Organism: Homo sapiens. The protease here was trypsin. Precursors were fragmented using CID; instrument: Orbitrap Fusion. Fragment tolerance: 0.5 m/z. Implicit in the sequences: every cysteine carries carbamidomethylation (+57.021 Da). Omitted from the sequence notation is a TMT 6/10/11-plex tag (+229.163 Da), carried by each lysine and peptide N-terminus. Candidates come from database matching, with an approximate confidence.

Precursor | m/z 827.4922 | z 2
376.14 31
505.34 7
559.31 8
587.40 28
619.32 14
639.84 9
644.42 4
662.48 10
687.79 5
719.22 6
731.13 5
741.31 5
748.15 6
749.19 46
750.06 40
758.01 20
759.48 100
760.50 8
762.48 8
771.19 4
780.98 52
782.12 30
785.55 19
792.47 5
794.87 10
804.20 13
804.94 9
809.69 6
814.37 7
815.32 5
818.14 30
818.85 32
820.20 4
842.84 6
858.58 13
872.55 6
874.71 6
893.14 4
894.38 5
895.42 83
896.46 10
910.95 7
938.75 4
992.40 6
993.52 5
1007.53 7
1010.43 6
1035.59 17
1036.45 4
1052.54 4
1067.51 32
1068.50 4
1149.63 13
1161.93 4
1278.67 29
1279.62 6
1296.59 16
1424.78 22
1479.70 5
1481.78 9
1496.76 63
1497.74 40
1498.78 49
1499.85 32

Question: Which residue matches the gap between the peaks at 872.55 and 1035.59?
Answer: With a residue mass of 163.06, tyrosine (Y) matches the gap of 163.04.

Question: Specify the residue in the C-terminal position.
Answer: K (lysine).

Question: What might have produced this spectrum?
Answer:
  KGDIYNEK (very strong, 99%)

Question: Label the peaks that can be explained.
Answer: b3 (759.48), y5 (895.42), precursor-H2O++ (818.85), y7 (1067.51), y1 (376.14), b7 (1278.67), b1 (587.40), b5 (1035.59), y3 (619.32), b6 (1149.63), y5 iso1 (896.46), b7++ (639.84), b3 iso1 (760.50), a1 (559.31), y2 (505.34), a5 (1007.53), y6-H2O (992.40), b4 (872.55), b7 iso1 (1279.62), y6 (1010.43), b3-H2O (741.31), b2 (644.42), y7 iso1 (1068.50), b5 iso1 (1036.45)

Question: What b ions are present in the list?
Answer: b1, b2, b3, b4, b5, b6 and b7.